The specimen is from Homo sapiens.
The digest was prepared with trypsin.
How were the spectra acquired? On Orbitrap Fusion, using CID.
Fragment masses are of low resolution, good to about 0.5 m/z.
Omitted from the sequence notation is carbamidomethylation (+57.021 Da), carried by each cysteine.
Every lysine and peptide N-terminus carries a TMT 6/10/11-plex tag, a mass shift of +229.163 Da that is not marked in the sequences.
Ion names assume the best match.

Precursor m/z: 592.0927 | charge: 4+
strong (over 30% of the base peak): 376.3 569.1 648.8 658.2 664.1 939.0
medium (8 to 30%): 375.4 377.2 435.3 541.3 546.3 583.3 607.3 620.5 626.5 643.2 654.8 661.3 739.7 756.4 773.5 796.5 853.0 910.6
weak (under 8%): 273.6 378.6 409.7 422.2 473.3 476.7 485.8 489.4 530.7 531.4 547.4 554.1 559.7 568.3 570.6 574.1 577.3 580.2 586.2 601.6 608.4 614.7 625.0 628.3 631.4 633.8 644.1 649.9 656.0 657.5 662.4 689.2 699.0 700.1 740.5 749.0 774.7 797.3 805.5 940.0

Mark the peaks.
376.3	y1
489.4	y2
546.3	y3
661.3	y4
577.3	y8²⁺
749.0	y11²⁺
805.5	y12²⁺
628.3	b4
756.4	b5
435.3	b6²⁺
607.3	b9²⁺
739.7	b11²⁺
853.0	b13²⁺
910.6	b14²⁺
939.0	b15²⁺
541.3	b8-H2O²⁺
796.5	b12²⁺ or y12-H2O²⁺
377.2	y1+i
547.4	y3+i
662.4	y4+i

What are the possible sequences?
DVLAQITELHQNLDGLK [99%]

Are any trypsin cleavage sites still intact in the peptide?
It has none.

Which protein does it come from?
Laminin subunit alpha-2 (LAMA2, P24043), residues 2050 to 2066.